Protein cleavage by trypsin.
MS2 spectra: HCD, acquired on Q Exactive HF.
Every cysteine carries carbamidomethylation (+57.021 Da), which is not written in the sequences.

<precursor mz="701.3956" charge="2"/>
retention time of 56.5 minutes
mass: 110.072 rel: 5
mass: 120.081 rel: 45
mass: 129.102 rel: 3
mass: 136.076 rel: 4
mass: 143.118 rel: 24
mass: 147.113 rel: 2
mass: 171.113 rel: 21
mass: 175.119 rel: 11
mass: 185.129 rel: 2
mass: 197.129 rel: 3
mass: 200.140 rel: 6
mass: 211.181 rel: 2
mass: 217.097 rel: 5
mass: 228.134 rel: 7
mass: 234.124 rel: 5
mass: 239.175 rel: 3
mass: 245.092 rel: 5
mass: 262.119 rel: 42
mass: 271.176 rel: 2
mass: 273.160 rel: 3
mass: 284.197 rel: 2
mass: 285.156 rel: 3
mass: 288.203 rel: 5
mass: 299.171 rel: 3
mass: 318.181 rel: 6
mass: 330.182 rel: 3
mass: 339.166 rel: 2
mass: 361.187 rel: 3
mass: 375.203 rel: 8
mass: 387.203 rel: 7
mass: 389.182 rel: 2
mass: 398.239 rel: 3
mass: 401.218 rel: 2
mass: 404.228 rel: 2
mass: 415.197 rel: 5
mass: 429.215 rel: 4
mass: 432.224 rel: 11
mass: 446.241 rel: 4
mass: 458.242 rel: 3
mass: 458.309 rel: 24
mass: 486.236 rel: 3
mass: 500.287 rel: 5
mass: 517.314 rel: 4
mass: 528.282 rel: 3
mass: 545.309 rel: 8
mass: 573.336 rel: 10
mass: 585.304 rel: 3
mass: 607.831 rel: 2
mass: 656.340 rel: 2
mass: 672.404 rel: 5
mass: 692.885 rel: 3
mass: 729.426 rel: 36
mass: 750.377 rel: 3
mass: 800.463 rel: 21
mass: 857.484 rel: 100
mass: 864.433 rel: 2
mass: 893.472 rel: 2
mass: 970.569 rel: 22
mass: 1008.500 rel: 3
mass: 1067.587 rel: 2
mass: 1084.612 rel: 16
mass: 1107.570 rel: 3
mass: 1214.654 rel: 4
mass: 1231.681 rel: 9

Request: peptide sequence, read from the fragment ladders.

The precursor's neutral mass is 1400.777 Da, given m/z 701.3956 and charge 2+.

For the y series, read from the C-terminus and start from water plus a proton (19.018):
y1 175.119: +156.101 = R
y2 288.203: +113.084 = L/I
y4 458.309: +170.106 = a mass that would fit A + V, or G + L/I
y5 573.336: +115.027 = D
y6 672.404: +99.068 = V
y7 729.426: +57.022 = G
y8 800.463: +71.037 = A
y9 857.484: +57.021 = G
y10 970.569: +113.085 = L/I
y11 1084.612: +114.043 = N
y12 1231.681: +147.069 = F
Gap from the last y ion to MH+: 170.10 = a mass that would fit A + V, or G + L/I

b ladder (N-terminus first), start = proton (1.007):
b2 171.113: +170.106 = a mass that would fit A + V, or G + L/I
b3 318.181: +147.068 = F
b4 432.224: +114.043 = N
b5 545.309: +113.085 = L/I

These singly charged ions give only part of the sequence: <170.106>FNLGAGVD<170.106>LR. Leu and Ile weigh the same, so both are written L.

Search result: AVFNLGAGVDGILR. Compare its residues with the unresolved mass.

The gap of 170.106 is AV, calculated 170.106.
The gap of 170.106 is GI, calculated 170.106.
Whole peptide: calculated 1400.778 Da, measured 1400.777.

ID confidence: almost certain
Fragment annotation: 120.081 = imm(F), 143.118 = a2, 171.113 = b2, 175.119 = y1, 200.140 = internal NL-CO, 228.134 = internal NL, 234.124 = internal FN-CO, 262.119 = internal FN, 271.176 = y2-NH3, 284.197 = internal GIL, 285.156 = internal NLG, 288.203 = y2, 299.171 = internal LGAG, 318.181 = b3, 361.187 = internal VFN, 375.203 = internal FNL, 404.228 = a4, 415.197 = b4-NH3, 432.224 = b4, 458.309 = y4, 517.314 = a5, 528.282 = b5-NH3, 545.309 = b5, 573.336 = y5, 585.304 = b6-NH3, 607.831 = y12-NH3++, 656.340 = b7-NH3, 672.404 = y6, 692.885 = p-NH3++, 729.426 = y7, 800.463 = y8, 857.484 = y9, 970.569 = y10, 1067.587 = y11-NH3, 1084.612 = y11, 1214.654 = y12-NH3, 1231.681 = y12